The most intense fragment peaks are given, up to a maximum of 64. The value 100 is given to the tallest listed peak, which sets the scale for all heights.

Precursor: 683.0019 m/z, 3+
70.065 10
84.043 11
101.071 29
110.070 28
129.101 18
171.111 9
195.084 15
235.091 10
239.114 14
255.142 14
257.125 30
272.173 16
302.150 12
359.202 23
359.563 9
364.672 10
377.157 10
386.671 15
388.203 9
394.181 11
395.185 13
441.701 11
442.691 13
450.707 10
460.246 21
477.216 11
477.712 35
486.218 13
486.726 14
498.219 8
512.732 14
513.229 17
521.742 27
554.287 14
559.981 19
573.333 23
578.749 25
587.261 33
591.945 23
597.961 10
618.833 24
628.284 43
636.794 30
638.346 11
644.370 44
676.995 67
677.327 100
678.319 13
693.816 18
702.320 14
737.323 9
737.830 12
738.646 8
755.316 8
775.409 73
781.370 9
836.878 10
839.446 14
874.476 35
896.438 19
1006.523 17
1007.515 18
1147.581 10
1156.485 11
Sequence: QQHGPSHQAAMVMALTSPR
Posterior probability: 99%
Runners-up: none found
Mods: none
Calculated monoisotopic mass: 2045.9887 Da
Error: -2.4 ppm
Cleavages seen: 13 of 18
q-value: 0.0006
Measured neutral mass: 2045.984 Da
Order not fixed by the main ion series: G4-H7, P18-R19
Fragment annotation:
- y2, 272.173
- y3, 359.202
- y4, 460.246
- y5, 573.333
- y6, 644.370
- y7, 775.409
- y7^2, 388.203
- y8, 874.476
- y11, 1147.581
- b2, 257.125
- b3, 394.181
- b7^2, 386.671
- b8^2, 450.707
- b9^2, 486.218
- b10^2, 521.742
- b11^2, 587.261
- b12^2, 636.794
- b13^2, 702.320
- b14^2, 737.830
- y2-NH3, 255.142
- b2-H2O, 239.114
- b3-NH3, 377.157
- b7-NH3, 755.316
- b8-H2O^2, 441.701
- b9-H2O^2, 477.216
- b9-NH3^2, 477.712
- b10-H2O^2, 512.732
- b10-NH3^2, 513.229
- b11-NH3, 1156.485
- b11-NH3^2, 578.749
- b12-NH3^2, 628.284
- b13-NH3^2, 693.816
- a1, 101.071
- parent-H2O^3, 676.995
- parent-NH3^3, 677.327
- int(HG), 195.084
- int(AMV), 302.150
- imm. P, 70.065
- imm. Q-NH3, 84.043
- imm. H, 110.070

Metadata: The protein sample was treated with trypsin for digestion. Acquired with CID fragmentation.